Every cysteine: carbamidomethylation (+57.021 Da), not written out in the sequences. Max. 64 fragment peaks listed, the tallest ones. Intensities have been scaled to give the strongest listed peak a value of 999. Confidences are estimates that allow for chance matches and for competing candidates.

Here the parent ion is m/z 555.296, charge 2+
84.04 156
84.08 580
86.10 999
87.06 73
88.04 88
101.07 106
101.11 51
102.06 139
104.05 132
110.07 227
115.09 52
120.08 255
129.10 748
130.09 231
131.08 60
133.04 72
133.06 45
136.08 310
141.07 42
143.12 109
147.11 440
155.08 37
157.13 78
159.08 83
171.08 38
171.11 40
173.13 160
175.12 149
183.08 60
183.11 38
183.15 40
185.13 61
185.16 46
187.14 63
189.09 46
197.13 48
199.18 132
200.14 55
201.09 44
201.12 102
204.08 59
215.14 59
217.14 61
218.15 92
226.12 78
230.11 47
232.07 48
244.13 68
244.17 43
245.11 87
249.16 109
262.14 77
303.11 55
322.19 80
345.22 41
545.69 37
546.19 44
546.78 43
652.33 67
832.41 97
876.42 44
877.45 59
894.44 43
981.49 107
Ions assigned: y1+ (147.11), y2+ (218.15), y8+ (894.44), y9+ (981.49), y1-H2O+ (129.10), y1-NH3+ (130.09), y2-H2O+ (200.14), y2-NH3+ (201.12), a1+ (101.11), prec-NH3++ (546.78), imm. K-NH3 (84.08), imm. L/I (86.10), imm. D (88.04), imm. F (120.08)
Assignment: KSDFSDVLAK
Chance of being right: 0.90
Runners-up: n/a
Modifications: none
Cleavages seen: 4 of 9
Protein match: Uncharacterized protein (GL50803_004266, A8BUI2)
Location: 3-12
Taxon: Giardia intestinalis
Order not shown by the fragments: D3-L8

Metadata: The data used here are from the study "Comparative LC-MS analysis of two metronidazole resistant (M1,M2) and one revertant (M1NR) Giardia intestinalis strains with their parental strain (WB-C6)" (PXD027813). In terms of species, the sample is from Giardia lamblia ATCC 50803. Conditions of this sample: material: trophozoite cells; medium: TYI-S-33; strain: WB-C6; genotype: parental, metronidazole sensitive. The proteins underwent trypsin digestion. The mass spectrometer used was Q Exactive Plus, with HCD as the fragmentation method.